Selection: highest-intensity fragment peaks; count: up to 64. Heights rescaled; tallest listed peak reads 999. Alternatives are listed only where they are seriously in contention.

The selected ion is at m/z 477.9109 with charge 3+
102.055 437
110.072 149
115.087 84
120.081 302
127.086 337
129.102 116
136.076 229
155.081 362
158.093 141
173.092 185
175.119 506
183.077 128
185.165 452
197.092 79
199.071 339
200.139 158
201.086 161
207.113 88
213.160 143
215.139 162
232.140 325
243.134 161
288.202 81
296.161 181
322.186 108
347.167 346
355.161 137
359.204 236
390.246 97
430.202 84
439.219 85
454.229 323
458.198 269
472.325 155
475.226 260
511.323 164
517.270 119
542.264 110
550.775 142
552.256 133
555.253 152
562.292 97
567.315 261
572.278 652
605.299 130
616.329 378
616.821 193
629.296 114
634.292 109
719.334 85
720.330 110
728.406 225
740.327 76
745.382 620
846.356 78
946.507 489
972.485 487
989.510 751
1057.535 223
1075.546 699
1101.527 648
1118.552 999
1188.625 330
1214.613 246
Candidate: no reliable match
Precursor neutral mass: 1430.711 Da

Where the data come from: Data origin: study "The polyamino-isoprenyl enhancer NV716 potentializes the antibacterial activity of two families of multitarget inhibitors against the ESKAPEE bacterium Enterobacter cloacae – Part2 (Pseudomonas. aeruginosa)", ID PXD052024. This sample is of Pseudomonas aeruginosa BWHPSA046 origin. Target proteins of the cyclophostin/cyclipostin analog inhibitor probe CyC32yne were captured from a total lysate of Pseudomonas aeruginosa PAO1 by click-chemistry activity-based protein profiling. Probe-treated lysate was compared with a DMSO control lysate by label-free proteomics. The sample: strain: PAO1; material: total cell lysate; extract: streptavidin enrichment of desthiobiotin-clicked proteins. Enzyme used for proteolysis: trypsin. The instrument used was Q Exactive Plus. These are deconvoluted peaks, so an ion of higher charge, the precursor included, can appear at its 1+ m/z.